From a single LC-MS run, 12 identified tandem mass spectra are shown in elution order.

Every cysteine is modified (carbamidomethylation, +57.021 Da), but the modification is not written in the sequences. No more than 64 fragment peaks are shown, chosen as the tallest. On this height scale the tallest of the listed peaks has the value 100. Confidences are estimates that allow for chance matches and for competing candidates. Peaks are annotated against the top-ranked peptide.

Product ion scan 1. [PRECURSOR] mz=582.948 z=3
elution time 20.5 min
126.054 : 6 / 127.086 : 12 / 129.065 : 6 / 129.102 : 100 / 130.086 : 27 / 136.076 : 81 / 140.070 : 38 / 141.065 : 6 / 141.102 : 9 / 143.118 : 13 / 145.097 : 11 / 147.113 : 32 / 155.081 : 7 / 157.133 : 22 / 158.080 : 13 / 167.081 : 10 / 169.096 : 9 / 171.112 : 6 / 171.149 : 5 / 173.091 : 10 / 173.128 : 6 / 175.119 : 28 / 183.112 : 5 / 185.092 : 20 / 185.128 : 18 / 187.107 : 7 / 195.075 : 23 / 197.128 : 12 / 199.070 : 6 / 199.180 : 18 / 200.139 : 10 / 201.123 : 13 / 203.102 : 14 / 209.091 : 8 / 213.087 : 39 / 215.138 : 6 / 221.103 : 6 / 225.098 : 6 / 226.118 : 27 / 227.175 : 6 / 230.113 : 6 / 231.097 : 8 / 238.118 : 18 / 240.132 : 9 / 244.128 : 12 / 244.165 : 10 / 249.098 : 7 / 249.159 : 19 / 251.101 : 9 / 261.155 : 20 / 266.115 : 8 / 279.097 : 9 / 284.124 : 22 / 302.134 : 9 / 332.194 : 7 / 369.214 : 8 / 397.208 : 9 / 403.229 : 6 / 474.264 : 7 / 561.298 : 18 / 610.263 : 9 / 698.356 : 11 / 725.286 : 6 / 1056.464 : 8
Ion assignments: y1+ 147.113, y2+ 261.155, y3+ 332.194, y4+ 403.229, y5+ 474.264, y6+ 561.298, y7+ 698.356, y10+ 1056.464, y11++ 610.263, b2+ 231.097, b3+ 302.134, y1-H2O+ 129.102, y1-NH3+ 130.086, y2-NH3+ 244.128, b2-H2O+ 213.087, b3-H2O+ 284.124, b4-H2O+ 397.208, a2+ 203.102, SAA internal 230.113, imm Y 136.076
Suggested sequence: ETALLYDDQHSAAANK
Assignment confidence: firm
Could also be: none

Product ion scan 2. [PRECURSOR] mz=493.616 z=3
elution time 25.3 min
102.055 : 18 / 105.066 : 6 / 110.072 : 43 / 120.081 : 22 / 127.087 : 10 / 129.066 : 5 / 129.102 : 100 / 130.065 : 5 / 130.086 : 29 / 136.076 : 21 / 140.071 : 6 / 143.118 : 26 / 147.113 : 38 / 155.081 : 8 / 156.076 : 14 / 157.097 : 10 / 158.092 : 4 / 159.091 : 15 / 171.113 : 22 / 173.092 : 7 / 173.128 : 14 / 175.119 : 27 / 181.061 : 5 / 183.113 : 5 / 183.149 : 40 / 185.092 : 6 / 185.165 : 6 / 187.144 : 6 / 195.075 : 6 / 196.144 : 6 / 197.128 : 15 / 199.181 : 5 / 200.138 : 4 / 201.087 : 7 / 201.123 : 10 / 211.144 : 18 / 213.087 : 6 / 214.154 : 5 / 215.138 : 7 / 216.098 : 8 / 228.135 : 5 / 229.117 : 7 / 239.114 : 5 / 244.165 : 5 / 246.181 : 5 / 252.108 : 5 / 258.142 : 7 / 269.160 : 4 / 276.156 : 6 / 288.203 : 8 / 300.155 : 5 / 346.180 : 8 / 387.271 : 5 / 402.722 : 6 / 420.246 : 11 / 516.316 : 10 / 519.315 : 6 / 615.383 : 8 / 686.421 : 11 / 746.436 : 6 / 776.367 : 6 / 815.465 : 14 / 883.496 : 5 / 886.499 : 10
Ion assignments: y1+ 147.113, y2+ 246.181, y4+ 420.246, y5+ 519.315, y7+ 746.436, y8+ 883.496, b2+ 157.097, y1-NH3+ 130.086, a2+ 129.102, imm H 110.072
Suggested sequence: GVPLTQHNLVSSVK
Assignment confidence: firm
Could also be: none

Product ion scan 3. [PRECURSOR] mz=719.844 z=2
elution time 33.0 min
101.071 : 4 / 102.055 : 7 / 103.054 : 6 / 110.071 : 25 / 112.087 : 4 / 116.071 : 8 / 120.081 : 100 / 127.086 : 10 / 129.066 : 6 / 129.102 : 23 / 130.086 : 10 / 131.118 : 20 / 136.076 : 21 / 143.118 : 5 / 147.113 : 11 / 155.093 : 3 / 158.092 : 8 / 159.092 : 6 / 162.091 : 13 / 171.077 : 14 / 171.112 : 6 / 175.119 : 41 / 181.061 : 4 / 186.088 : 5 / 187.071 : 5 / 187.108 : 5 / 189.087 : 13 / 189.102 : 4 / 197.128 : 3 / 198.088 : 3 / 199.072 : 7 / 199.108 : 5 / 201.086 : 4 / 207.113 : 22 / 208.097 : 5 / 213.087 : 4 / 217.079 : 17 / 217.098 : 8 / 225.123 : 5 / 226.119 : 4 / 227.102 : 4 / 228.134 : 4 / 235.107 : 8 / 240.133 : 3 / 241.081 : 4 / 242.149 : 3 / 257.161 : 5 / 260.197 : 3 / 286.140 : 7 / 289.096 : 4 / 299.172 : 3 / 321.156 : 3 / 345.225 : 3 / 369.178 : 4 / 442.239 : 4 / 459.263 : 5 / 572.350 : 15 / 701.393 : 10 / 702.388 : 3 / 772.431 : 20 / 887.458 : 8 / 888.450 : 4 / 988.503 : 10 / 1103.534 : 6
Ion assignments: y1+ 175.119, y3+ 345.225, y4+ 459.263, y5+ 572.350, y6+ 701.393, y7+ 772.431, y8+ 887.458, y9+ 988.503, y10+ 1103.534, b2+ 235.107, y1-NH3+ 158.092, y2-NH3+ 257.161, y4-NH3+ 442.239, b2-H2O+ 217.098, a2+ 207.113, AV-CO internal 143.118, ST-H2O internal 171.077, AV internal 171.112, NA internal 186.088, DA internal 187.071, ST internal 189.087, TD-H2O internal 199.072, AE internal 201.086, TD internal 217.079, LN internal 228.134, LNA internal 299.172, imm E 102.055, imm R-NH3 112.087, imm F 120.081
Suggested sequence: FSTDTDAELNAVR
Assignment confidence: firm
Could also be: none

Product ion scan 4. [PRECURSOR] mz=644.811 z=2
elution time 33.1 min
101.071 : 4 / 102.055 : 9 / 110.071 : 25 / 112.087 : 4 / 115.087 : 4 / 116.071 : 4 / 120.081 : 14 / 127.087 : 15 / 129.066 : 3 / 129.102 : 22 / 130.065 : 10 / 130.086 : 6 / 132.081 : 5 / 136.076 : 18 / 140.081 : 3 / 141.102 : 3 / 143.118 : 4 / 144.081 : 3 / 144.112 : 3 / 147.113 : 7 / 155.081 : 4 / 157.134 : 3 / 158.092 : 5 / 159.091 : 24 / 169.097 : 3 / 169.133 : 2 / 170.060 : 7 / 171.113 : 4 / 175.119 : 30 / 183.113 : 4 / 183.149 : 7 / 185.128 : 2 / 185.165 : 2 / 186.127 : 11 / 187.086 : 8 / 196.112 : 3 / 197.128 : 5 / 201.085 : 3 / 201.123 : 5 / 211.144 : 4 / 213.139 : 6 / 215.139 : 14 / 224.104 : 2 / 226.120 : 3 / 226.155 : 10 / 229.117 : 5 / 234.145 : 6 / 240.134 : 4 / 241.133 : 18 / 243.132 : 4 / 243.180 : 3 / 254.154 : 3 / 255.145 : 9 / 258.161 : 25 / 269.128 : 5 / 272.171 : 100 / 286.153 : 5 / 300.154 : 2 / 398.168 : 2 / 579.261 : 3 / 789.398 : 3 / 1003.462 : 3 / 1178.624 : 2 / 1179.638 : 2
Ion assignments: y1+ 175.119, y2+ 272.171, y9+ 1003.462, b2+ 286.153, y1-NH3+ 158.092, y2-NH3+ 255.145, a2+ 258.161, VEA internal 300.154, imm E 102.055, imm R-NH3 112.087, imm W 159.091
Suggested sequence: WVEALSDTDPR
Assignment confidence: good
Could also be: none

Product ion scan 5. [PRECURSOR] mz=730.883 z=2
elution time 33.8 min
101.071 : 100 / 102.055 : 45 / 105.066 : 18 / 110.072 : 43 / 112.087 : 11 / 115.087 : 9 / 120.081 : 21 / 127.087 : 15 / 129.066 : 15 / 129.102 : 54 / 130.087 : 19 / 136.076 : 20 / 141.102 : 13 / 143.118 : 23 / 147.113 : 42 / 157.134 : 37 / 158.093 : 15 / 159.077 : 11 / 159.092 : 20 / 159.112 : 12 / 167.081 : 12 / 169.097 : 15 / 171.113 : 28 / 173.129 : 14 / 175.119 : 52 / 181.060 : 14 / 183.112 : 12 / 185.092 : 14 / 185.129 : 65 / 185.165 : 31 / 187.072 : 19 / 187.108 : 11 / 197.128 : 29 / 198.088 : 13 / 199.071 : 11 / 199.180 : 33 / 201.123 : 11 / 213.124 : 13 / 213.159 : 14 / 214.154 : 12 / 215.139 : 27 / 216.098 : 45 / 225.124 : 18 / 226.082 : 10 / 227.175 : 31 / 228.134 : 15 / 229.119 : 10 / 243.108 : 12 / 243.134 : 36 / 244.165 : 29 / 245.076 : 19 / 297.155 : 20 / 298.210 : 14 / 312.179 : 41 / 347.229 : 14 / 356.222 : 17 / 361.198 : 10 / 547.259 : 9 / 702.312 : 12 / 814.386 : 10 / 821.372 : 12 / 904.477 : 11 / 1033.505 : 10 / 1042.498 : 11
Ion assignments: y1+ 147.113, y3+ 347.229, y8+ 904.477, b2+ 187.108, y1-H2O+ 129.102, y1-NH3+ 130.087, b2-H2O+ 169.097, b3-H2O+ 297.155, a2+ 159.112, imm Q 101.071, imm E 102.055
Suggested sequence: VSQLESDLNQSIK
Assignment confidence: good
Could also be: none

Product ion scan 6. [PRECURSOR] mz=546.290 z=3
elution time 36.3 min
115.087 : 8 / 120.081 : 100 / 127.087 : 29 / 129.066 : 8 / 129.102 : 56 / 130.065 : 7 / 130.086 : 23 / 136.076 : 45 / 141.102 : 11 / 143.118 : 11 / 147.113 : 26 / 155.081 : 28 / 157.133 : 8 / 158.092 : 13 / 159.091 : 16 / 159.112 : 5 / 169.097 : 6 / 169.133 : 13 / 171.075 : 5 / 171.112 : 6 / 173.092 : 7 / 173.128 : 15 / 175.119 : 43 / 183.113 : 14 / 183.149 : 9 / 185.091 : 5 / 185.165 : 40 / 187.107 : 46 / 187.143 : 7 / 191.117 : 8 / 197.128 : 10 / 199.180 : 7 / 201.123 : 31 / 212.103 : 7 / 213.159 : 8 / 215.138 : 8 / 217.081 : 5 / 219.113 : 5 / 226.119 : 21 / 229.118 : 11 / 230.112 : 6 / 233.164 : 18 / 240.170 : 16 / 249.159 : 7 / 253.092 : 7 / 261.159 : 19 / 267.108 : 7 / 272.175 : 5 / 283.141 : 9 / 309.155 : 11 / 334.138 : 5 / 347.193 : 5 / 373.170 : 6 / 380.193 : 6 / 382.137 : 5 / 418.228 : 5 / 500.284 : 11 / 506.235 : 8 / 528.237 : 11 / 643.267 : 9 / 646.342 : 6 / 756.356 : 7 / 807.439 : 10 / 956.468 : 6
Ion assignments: y1+ 147.113, y4+ 528.237, y5+ 643.267, y6+ 756.356, y8+ 956.468, b2+ 213.159, y1-H2O+ 129.102, y1-NH3+ 130.086, y3-H2O+ 373.170, a2+ 185.165
Suggested sequence: LVPGATAASLLDHEDK
Assignment confidence: good
Could also be: none

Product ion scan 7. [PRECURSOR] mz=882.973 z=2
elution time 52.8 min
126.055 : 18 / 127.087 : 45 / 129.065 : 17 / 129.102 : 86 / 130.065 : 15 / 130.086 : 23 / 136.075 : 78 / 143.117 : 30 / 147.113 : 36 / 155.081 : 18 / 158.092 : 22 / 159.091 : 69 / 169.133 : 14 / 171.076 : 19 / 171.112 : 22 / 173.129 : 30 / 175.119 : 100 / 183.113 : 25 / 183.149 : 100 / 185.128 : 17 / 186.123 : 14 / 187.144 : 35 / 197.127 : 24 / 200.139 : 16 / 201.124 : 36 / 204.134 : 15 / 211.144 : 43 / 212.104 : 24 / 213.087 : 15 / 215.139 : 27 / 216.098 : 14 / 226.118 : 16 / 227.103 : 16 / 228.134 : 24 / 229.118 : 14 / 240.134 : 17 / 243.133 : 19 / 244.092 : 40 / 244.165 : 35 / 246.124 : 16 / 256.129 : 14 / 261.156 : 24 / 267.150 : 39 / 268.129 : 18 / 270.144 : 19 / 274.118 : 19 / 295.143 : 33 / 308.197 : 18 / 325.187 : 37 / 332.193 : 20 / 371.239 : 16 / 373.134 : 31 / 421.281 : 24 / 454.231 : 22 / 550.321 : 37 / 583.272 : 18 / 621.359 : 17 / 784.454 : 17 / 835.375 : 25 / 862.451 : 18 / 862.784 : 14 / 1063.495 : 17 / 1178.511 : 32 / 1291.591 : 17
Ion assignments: y1+ 147.113, y2+ 204.134, y3+ 261.156, y4+ 332.193, y8+ 784.454, y1-H2O+ 129.102, y1-NH3+ 130.086, y2-H2O+ 186.123, b2-H2O+ 171.076, b3-H2O+ 268.129
Suggested sequence: STPINEEIPPLLEAGGK
Assignment confidence: good
Could also be: none

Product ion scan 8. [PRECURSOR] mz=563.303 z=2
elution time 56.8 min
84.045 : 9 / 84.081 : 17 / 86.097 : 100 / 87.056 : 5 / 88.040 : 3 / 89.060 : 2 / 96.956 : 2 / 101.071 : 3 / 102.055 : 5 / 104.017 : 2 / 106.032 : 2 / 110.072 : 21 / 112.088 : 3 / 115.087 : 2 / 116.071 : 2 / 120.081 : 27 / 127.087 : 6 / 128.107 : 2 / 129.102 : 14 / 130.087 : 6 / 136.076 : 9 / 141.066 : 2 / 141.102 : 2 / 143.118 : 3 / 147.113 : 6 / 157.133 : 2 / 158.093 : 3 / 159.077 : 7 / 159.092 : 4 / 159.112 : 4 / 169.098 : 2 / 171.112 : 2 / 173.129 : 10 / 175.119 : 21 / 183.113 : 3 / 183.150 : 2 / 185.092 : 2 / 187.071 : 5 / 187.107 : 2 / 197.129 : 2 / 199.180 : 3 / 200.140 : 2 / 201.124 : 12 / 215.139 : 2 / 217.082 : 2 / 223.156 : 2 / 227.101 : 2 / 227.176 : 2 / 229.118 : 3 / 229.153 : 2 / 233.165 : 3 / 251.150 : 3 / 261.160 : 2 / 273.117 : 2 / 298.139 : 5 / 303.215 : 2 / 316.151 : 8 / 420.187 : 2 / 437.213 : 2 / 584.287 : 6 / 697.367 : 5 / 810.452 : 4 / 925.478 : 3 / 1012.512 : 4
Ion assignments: y1+ 175.119, y3+ 437.213, y4+ 584.287, y5+ 697.367, y6+ 810.452, y7+ 925.478, y8+ 1012.512, b2+ 201.124, b3+ 316.151, y1-NH3+ 158.093, y2-NH3+ 273.117, y3-NH3+ 420.187, b2-H2O+ 183.113, b3-H2O+ 298.139, a2+ 173.129, IL-CO internal 199.180, IL internal 227.176, DI internal 229.118, LF-CO internal 233.165, LF internal 261.160, imm L/I 86.097, imm D 88.040, imm R-NH3 112.088, imm F 120.081
Suggested sequence: ISDILFFDR
Assignment confidence: firm
Could also be: none

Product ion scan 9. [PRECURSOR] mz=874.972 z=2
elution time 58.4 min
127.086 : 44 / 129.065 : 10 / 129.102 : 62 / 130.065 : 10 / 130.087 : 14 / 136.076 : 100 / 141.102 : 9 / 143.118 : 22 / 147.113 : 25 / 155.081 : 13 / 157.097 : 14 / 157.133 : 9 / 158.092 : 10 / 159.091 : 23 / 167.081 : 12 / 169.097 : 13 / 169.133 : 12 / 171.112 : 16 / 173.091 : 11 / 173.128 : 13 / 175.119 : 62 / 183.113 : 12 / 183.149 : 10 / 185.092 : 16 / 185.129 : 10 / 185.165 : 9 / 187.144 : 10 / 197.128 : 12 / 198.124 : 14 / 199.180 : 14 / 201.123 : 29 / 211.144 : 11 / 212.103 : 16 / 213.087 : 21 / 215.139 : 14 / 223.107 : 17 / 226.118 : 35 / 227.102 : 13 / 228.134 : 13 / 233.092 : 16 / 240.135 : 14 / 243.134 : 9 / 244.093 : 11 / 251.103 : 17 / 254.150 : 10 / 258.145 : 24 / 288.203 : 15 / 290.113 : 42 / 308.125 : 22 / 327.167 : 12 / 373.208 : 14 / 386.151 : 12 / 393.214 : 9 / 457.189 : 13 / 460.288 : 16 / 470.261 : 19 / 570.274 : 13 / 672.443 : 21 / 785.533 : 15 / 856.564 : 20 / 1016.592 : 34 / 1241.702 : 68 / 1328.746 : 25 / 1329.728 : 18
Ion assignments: y1+ 175.119, y2+ 288.203, y4+ 460.288, y6+ 672.443, y7+ 785.533, y8+ 856.564, y9+ 1016.592, y11+ 1241.702, y12+ 1328.746, b2+ 251.103, b3+ 308.125, y1-NH3+ 158.092, b2-H2O+ 233.092, b3-H2O+ 290.113, a2+ 223.107, SGL-H2O internal 240.135, SGL internal 258.145, PQC internal 386.151, PQCA internal 457.189, PQCAI internal 570.274, imm Y 136.076
Suggested sequence: YSGLSPQCAIIVATIR
Assignment confidence: firm
Could also be: none

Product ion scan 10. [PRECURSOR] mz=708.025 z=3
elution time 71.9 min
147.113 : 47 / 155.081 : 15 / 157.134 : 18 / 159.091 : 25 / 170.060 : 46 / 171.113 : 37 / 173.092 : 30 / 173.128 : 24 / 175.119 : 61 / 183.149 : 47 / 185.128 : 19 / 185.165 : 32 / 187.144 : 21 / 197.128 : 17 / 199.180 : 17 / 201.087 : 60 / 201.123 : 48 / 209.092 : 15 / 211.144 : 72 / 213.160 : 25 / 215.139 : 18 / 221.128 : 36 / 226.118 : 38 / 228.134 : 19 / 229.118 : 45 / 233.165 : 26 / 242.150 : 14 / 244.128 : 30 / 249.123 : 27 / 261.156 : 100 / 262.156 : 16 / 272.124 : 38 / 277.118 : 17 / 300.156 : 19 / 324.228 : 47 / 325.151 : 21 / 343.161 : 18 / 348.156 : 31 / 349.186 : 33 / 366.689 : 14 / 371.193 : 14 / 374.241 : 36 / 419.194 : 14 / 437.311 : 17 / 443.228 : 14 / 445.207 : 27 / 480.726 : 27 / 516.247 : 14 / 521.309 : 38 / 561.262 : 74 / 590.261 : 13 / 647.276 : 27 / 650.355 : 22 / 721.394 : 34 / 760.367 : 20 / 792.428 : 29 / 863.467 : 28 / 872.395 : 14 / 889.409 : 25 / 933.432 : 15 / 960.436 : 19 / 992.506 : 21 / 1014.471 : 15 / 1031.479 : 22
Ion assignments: y1+ 147.113, y2+ 261.156, y3+ 374.241, y4+ 521.309, y5+ 650.355, y6+ 721.394, y7+ 792.428, y8+ 863.467, y9+ 992.506, b2+ 201.123, b4+ 443.228, b5+ 590.261, b6+ 647.276, b7+ 760.367, b8+ 889.409, b10+ 1031.479, y2-NH3+ 244.128, a2+ 173.128, AAV internal 242.150, EAA internal 272.124, GLE internal 300.156, EAAA internal 343.161, AEF internal 348.156, GLEA internal 371.193, AAEF internal 419.194
Suggested sequence: LSNQM(+15.99)GLEAAVEAAAEFLNK
Assignment confidence: good
Could also be: none

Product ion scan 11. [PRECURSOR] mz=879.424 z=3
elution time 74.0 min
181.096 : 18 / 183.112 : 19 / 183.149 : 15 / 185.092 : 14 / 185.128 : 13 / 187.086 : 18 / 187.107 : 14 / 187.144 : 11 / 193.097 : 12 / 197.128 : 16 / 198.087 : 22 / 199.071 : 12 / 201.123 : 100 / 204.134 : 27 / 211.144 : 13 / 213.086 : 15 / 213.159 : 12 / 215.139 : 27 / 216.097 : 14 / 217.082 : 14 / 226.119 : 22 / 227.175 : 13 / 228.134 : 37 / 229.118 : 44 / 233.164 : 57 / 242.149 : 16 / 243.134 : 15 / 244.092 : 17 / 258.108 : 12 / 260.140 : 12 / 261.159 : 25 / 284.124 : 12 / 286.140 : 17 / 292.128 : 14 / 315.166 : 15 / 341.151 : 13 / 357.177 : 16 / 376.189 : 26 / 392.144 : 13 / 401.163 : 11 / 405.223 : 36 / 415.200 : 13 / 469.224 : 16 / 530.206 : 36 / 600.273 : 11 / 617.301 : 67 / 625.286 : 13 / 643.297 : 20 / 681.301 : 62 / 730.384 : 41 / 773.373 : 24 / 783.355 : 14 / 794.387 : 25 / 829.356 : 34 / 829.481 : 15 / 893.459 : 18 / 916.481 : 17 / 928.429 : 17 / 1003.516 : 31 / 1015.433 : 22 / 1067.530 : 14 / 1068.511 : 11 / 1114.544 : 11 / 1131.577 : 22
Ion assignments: y3+ 469.224, y5+ 681.301, y5++ 341.151, y6+ 794.387, y7+ 893.459, y9+ 1067.530, b2+ 229.118, b3+ 415.200, y3-CH4SO+ 405.223, y5-CH4SO+ 617.301, y9-CH4SO+ 1003.516, y10-CH4SO+ 1131.577, a2+ 201.123, ADV internal 286.140, VQS internal 315.166, PSSEEI internal 643.297
Suggested sequence: DIWPSSEEIADVVQSSVLPDM(+15.99)FR
Assignment confidence: good
Could also be: none

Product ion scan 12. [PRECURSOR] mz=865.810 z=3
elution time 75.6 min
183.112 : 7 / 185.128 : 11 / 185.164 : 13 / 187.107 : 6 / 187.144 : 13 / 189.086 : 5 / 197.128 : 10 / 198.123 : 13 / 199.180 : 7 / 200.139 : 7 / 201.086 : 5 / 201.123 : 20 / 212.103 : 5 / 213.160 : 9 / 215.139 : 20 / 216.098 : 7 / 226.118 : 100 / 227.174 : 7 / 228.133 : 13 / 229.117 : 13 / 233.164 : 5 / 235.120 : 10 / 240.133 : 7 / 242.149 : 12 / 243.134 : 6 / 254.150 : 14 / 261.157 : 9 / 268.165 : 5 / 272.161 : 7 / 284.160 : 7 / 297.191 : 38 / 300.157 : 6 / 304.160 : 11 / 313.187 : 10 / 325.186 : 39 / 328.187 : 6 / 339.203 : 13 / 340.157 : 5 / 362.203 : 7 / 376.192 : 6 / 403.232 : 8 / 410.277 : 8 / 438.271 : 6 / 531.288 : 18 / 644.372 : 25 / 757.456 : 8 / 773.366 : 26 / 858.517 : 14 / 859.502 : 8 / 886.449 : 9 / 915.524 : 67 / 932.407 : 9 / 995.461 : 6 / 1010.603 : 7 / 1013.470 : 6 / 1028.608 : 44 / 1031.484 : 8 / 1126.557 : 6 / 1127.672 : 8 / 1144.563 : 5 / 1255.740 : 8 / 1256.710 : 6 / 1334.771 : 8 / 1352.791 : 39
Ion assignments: y2+ 304.160, y3+ 403.232, y4+ 531.288, y5+ 644.372, y6+ 757.456, y7+ 858.517, y8+ 915.524, y9+ 1028.608, y10+ 1127.672, y12+ 1255.740, y13+ 1352.791, b2+ 189.086, b9+ 932.407, b10+ 1031.484, b11+ 1144.563, y9-H2O+ 1010.603, y13-H2O+ 1334.771, b3-H2O+ 284.160, b10-H2O+ 1013.470, b11-H2O+ 1126.557, PGA internal 226.118, GAV internal 228.133, VPG internal 254.150, TLG internal 272.161, VPGA internal 325.186, DVI internal 328.187, PGAVL internal 438.271
Suggested sequence: STLGSQGWDVIVPGAVLGTLLQVER
Assignment confidence: firm
Could also be: none

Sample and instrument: The proteins had been digested by trypsin. Fragmentation was carried out by HCD.